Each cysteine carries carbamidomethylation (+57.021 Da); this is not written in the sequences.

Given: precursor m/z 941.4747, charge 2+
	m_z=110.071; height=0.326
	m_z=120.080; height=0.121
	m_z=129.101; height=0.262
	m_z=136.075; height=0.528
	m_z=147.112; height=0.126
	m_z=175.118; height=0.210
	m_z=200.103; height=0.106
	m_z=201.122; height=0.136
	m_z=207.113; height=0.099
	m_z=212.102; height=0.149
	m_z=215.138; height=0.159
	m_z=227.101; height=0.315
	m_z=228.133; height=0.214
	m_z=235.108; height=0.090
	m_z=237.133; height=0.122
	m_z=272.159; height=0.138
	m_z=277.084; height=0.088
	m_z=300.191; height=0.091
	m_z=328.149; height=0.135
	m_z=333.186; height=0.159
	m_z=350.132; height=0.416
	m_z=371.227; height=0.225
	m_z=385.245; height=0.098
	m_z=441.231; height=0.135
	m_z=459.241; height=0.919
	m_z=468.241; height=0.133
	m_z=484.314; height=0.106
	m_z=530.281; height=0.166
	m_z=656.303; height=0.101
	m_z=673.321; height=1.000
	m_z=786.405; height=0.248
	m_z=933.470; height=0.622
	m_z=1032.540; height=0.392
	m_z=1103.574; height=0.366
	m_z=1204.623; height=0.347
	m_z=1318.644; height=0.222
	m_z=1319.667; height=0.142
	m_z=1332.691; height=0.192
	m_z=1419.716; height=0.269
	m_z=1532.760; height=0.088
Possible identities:
- YADLSQTAVFIPQDASR [99%]
Modifications: none
Elemental formula: C83H128N22O28
Monoisotopic mass: 1880.9268 Da
Error: +4.3 ppm
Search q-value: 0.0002
Residues the ladder does not order: Y1-A2, P12-D14, A15-S16
Fragment assignments:
immonium F	120.080
immonium Y	136.075
y1	175.118
LS internal	201.122
a2	207.113
b2	235.108
TAV internal	272.159
y3	333.186
b3	350.132
y6	673.321
y7	786.405
y8	933.470
y9	1032.540
y10	1103.574
y11	1204.623
y12	1332.691
y13	1419.716

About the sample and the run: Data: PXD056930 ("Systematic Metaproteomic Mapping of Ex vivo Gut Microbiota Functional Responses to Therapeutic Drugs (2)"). Conditions of this sample: organism: human gut metagenome; material: feces (ex vivo cultured gut microbiota). The proteins had been digested by trypsin. MS instrument: Orbitrap Exploris 480 | fragmentation: HCD.